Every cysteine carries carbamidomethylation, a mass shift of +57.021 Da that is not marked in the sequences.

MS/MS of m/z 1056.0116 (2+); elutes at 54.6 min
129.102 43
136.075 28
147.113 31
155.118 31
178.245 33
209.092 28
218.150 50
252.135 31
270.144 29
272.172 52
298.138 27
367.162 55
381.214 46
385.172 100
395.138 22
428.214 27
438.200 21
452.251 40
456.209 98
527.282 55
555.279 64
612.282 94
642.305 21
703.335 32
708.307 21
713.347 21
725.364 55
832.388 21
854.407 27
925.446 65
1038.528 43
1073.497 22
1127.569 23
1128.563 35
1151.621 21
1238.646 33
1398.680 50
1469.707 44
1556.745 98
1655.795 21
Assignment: [Delta:H(2)C(2)]-DKDAVSACSLLAEICAYAK
Reliability: 85%
Lower-ranked matches: none
Monoisotopic mass: 2110.0075 Da | Mass error: +0.6 ppm | Share of listed intensity explained: 80% | Bond coverage: 17 of 18
Marked peaks: [(129.10, "y1-H2O"), (136.08, "immonium Y"), (147.11, "y1"), (218.15, "y2"), (252.14, "b2-H2O"), (270.14, "b2"), (367.16, "b3-H2O"), (381.21, "y3"), (385.17, "b3"), (395.14, "int(CAY)"), (428.21, "a4"), (438.20, "b4-H2O"), (452.25, "y4"), (456.21, "b4"), (527.28, "a5"), (555.28, "b5"), (612.28, "y5"), (642.31, "b6"), (713.35, "b7"), (725.36, "y6"), (854.41, "y7"), (925.45, "y8"), (1038.53, "y9"), (1073.50, "b10"), (1151.62, "y10"), (1238.65, "y11"), (1398.68, "y12"), (1469.71, "y13"), (1556.75, "y14")]

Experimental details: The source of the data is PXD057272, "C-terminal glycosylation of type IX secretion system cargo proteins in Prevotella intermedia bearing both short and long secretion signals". Biological source: Prevotella intermedia ATCC 25611 = DSM 20706. Conditions of this sample: strain: ATCC 25611; medium: brain-heart infusion and tryptic soy broth with hemin, vitamin K and cysteine; time: 24 h growth. The enzyme used for digestion was trypsin. Data acquired on Orbitrap Fusion Lumos.